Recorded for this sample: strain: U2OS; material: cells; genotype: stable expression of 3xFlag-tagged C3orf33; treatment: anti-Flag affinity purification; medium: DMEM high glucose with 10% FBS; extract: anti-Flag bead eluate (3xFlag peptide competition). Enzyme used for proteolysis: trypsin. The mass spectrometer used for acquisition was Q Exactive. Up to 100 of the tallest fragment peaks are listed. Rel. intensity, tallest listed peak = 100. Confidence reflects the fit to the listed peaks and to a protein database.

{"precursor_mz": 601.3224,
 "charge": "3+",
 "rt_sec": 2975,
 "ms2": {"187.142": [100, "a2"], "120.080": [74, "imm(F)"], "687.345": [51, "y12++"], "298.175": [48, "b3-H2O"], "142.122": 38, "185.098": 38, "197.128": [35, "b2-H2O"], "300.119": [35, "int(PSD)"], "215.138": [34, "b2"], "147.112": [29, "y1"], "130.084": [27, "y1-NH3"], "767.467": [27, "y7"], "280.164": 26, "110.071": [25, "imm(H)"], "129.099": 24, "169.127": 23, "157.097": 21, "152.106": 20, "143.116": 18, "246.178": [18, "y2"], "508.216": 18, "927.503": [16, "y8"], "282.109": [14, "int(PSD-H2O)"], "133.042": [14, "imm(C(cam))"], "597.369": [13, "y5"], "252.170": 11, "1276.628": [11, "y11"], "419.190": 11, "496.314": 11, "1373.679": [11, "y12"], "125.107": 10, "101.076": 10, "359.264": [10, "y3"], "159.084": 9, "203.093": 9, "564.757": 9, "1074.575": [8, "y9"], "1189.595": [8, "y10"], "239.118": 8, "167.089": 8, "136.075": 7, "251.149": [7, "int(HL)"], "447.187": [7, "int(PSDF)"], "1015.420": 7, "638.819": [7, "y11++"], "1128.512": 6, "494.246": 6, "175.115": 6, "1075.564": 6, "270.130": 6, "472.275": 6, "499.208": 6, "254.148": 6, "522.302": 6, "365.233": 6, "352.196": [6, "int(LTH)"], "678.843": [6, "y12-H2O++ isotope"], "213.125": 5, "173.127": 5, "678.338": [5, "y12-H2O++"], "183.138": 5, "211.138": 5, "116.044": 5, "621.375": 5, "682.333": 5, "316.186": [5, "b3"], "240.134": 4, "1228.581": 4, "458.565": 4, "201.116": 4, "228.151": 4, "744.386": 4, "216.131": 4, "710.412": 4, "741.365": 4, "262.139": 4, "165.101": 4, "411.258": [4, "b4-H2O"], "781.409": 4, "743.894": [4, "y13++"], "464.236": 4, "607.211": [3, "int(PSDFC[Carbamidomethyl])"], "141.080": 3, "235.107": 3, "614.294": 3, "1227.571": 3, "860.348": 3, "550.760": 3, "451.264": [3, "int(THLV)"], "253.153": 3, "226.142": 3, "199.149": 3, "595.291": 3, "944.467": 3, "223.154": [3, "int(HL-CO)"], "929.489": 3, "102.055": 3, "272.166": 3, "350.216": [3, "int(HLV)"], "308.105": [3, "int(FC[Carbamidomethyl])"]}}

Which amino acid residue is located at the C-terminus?
Lysine, K.

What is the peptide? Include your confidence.
- LTTLPSDFC[Carbamidomethyl]GLTHLVK | 99%

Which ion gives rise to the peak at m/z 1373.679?
The signal at m/z 1373.679 corresponds to y12, namely the last 12 residues (PSDFCGLTHLVK), charge 1+.

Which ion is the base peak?
m/z 187.142 corresponds to a2, i.e. the first 2 residues (LT), charge 1+, minus CO.

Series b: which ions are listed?
b2 and b3.

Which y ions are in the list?
y1, y2, y3, y5, y7, y8, y9, y10, y11, y12 and y13.